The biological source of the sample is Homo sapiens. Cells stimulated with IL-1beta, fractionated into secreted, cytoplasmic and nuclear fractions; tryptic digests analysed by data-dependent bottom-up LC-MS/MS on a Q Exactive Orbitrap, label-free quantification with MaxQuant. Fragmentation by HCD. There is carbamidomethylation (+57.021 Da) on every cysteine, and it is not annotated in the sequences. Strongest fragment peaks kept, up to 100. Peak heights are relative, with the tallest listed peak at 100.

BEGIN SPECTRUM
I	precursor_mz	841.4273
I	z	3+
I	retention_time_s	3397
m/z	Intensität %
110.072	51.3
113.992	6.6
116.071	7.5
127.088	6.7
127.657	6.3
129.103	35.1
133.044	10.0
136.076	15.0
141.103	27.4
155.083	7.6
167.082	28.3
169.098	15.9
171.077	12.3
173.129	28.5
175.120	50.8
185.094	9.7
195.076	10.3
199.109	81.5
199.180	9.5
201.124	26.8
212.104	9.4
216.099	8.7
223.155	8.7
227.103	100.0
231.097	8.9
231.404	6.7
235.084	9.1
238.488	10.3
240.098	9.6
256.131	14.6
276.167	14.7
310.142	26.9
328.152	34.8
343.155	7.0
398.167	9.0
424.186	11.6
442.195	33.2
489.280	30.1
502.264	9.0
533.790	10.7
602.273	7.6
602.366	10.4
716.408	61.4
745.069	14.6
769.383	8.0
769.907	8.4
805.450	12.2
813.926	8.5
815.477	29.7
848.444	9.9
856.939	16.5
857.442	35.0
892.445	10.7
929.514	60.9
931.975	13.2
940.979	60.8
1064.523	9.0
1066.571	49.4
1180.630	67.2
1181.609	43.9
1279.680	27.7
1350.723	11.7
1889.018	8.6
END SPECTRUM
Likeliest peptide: LSPETNPASSTSAVNHNVNLTNVR
Chance of being right: 0.99
Mods: none; Chemical formula: C104H172N34O39; Calculated mass: 2521.2521 Da; Share of listed intensity explained: 73%; Bond coverage: 15 of 23; Source protein: Tight junction protein 1 (TJP1, Q07157); Taxon: Homo sapiens
Fragment ions:
175.12,y1
489.28,y4
602.37,y5
716.41,y6
815.48,y7
929.51,y8
1066.57,y9
533.79,y9²⁺
1180.63,y10
1279.68,y11
1350.72,y12
769.91,y14²⁺
856.94,y16²⁺
892.45,y17²⁺
940.98,y18²⁺
201.12,b2
931.98,y18-H2O²⁺
173.13,a2
141.10,internal PA-CO
167.08,internal SP-H2O
169.10,internal PA
185.09,internal SP
199.11,internal PE-CO
212.10,internal NP
216.10,internal TN
227.10,internal PE
231.10,internal ET
256.13,internal PAS
310.14,internal PET-H2O
328.15,internal PET
442.20,internal PETN
110.07,imm. H